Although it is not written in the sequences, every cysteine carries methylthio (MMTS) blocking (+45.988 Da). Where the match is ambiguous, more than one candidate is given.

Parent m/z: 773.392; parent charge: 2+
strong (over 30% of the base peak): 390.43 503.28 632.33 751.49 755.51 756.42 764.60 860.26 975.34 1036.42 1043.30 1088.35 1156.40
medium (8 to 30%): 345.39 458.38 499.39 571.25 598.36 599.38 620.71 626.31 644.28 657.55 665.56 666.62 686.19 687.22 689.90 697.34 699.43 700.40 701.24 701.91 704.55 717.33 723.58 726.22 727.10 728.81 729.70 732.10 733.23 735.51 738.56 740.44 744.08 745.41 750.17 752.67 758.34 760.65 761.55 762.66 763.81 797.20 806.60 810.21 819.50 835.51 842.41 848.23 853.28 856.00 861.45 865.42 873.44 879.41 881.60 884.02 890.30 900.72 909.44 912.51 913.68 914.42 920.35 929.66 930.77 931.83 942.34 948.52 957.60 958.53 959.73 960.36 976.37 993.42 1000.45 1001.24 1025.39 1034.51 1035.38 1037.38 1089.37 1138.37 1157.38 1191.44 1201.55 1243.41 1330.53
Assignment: SQELLDDLELSQR
Probability: 99%
Mods: none
Molecular formula: C64H108N18O26
Monoisotopic mass: 1544.7682 Da
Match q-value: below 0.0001
Taxon: Bemisia tabaci
Observed mass: 1544.769 Da
Order not fixed by the main ion series: S1-Q2, Q12-R13
Peaks accounted for:
390.43,y3
503.28,y4
632.33,y5
745.41,y6
860.26,y7
975.34,y8
1088.35,y9
1201.55,y10
1330.53,y11
571.25,b5
686.19,b6
914.42,b8
1043.30,b9
1156.40,b10
1243.41,b11
1025.39,b9-18
764.60,precursor-18^2
861.45,y7 isotope
976.37,y8 isotope
1089.37,y9 isotope
1157.38,b10 isotope

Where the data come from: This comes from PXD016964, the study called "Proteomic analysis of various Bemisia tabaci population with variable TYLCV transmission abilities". The sample comes from Bemisia tabaci. Sample conditions: material: whole adult insects; medium: cotton seedlings. The enzyme used for digestion was trypsin. MS instrument: LTQ Orbitrap Velos. Fragment m/z values are accurate only to about 0.5.